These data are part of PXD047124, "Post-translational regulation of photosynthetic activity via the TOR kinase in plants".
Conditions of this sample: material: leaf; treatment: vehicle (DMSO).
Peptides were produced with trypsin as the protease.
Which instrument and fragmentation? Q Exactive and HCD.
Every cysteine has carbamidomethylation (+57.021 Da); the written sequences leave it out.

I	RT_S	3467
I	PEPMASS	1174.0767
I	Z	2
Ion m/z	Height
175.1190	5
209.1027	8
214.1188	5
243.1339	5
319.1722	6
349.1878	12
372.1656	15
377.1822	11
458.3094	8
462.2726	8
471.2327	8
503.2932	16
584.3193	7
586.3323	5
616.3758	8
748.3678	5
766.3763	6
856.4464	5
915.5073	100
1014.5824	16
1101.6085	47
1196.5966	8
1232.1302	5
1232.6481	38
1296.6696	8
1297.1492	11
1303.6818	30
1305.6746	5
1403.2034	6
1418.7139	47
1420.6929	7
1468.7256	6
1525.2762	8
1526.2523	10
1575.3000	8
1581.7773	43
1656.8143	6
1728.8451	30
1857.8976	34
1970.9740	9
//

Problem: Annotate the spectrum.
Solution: y1 (175.1190), y3 (319.1722), y5 (503.2932), y6 (616.3758), y9 (915.5073), y10 (1014.5824), y11 (1101.6085), y12 (1232.6481), y13 (1303.6818), y14 (1418.7139), y15 (1581.7773), y16 (1728.8451), y17 (1857.8976), y18 (1970.9740), b3 (214.1188), b4 (377.1822), b7 (766.3763), b7-H2O (748.3678), a4 (349.1878), int IE (243.1339)

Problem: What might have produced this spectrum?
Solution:
1) GVGYIEFYDAMSVPMAIALSGR (very strong)

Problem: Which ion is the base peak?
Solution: m/z 915.5073 corresponds to y9, i.e. the last 9 residues (PMAIALSGR), charge 1+.

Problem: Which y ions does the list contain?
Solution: y1, y3, y5, y6, y9, y10, y11, y12, y13, y14, y15, y16, y17 and y18.

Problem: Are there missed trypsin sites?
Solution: None were missed.